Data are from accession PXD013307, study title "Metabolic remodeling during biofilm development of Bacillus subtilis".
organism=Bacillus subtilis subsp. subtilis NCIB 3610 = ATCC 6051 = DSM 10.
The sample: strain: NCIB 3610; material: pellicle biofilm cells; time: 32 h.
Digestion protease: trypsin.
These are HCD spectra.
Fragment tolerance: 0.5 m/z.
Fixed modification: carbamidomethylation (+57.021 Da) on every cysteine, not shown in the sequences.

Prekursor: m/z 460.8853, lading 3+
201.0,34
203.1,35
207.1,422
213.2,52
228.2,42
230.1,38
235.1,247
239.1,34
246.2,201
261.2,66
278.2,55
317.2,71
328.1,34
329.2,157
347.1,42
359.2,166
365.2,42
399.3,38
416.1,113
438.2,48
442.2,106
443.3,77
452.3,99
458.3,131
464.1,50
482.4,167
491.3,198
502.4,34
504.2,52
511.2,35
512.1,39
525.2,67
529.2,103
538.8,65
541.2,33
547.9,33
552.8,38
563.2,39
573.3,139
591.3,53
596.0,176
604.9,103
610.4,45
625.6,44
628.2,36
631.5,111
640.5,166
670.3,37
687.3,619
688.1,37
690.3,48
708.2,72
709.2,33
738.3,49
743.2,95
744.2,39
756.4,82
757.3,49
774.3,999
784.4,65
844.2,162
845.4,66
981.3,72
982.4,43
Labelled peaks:
ion	m/z
y2	278.2
y3	438.2
y8-H2O^2	482.4
y8^2	491.3
y4	525.2
y5	596.0
y10^2	604.9
y11-H2O^2 or y11-NH3^2	631.5
y11^2	640.5
y6	743.2
y6 M+1	744.2
y7	844.2
y7 M+1	845.4
y8	981.3
y8 M+1	982.4
Top candidate: TANIHTFASCMK - 0.99
Calculated mass: 1379.6326 Da | Precursor mass error: +1.1 ppm | Intensity explained: 23% | Bond coverage: 9 of 11 | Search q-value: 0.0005 | From protein: Long-chain-fatty-acid--CoA ligase (lcfA, P94547) | Species: Bacillus subtilis | Residues whose order the peaks leave open: N3-I4, M11-K12